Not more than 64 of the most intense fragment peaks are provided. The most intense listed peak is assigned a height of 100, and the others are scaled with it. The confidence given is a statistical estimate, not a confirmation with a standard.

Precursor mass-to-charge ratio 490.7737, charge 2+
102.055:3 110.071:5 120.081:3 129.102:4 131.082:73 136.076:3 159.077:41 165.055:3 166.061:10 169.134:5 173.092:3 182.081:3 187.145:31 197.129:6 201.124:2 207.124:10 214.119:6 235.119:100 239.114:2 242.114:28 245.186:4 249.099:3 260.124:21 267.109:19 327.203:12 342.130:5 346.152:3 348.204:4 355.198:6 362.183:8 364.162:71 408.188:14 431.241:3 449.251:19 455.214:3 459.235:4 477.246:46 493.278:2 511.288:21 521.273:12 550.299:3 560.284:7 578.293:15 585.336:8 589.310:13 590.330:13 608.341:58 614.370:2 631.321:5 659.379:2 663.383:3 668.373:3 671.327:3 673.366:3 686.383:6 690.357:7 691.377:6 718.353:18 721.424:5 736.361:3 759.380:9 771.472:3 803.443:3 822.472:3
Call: SATLPHEIL
Est. probability: 99%
Mods: none | Calculated monoisotopic mass: 979.5338 Da | Precursor error: -1.0 ppm | Intensity explained: 56%
Peak annotations: imm(E) = 102.055, imm(H) = 110.071, a2 = 131.082, b2 = 159.077, b3-18 = 242.114, y2 = 245.186, b3 = 260.124, int PHE-18 = 346.152, int LPH = 348.204, b4-18 = 355.198, int PHE = 364.162, int TLPH = 449.251, int LPHE = 477.246, y4-18 = 493.278, y4 = 511.288, b6-18 = 589.310, y5-18 = 590.330, y5 = 608.341, b7-18 = 718.353, y6 = 721.424, b7 = 736.361, y7 = 822.472

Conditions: The sample derives from Caenorhabditis elegans. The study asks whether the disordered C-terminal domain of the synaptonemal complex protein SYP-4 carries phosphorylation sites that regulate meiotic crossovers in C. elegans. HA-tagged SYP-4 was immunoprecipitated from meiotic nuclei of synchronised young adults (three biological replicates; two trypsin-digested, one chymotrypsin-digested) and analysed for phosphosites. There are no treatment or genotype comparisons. The sample: strain: syp-4::ha(ie29); gfp::cosa-1(meIs8); genotype: HA-tagged SYP-4, GFP-tagged COSA-1; material: meiotic nuclei from germline; time: young adult (48 hours after L1); medium: peptone-enriched nematode growth medium with E. coli OP50; treatment: bait: anti-HA antibody (SYP-4::HA); extract: anti-HA immunoprecipitation, in-gel digestion. Cleaved with chymotrypsin.